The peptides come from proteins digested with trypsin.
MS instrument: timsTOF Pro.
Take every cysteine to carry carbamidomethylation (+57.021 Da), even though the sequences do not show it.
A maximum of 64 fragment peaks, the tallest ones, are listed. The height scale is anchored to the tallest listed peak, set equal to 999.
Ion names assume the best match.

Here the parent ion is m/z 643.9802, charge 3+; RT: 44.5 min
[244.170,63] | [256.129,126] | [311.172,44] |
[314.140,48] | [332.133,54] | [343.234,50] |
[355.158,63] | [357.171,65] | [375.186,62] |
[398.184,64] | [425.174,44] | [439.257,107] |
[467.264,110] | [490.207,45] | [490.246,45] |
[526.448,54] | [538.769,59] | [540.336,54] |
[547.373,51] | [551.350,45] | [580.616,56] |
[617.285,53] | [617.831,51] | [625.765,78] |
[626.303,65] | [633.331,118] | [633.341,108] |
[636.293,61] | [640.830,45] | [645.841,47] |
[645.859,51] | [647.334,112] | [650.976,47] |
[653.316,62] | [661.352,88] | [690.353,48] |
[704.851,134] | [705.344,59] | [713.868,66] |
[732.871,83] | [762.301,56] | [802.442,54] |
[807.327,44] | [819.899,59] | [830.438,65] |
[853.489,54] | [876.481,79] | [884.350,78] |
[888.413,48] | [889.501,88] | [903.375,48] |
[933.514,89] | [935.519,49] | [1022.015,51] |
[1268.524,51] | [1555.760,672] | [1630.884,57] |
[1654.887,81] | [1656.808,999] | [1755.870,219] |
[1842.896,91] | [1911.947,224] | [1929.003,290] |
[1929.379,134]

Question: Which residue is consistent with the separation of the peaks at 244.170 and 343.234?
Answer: The spacing of 99.064 matches valine (V), whose residue mass is 99.068.

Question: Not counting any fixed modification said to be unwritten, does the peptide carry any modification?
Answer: No modifications to list.

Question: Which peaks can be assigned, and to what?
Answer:
| m/z | ion |
|---|---|
| 244.17 | y2 +PK |
| 343.23 | y3 +V |
| 876.48 | y8 |
| 933.51 | y9 +G |
| 467.26 | y9^2 |
| 647.33 | y12^2 +CSL |
| 704.85 | y13^2 +D |
| 1555.76 | y14 +F |
| 1656.81 | y15 +T |
| 1755.87 | y16 +V |
| 1842.90 | y17 +S |
| 375.19 | b4 |
| 884.35 | b8 |
| 819.90 | y15-H2O^2 |
| 256.13 | b3-H2O |
| 357.17 | b4-H2O |
| 633.33 | internal-PEVAHV |

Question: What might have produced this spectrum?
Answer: SSVTFDCSLGPEVAHVPK [99%]

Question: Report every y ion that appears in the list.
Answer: y2, y3, y8, y9, y12, y13, y14, y15, y16 and y17.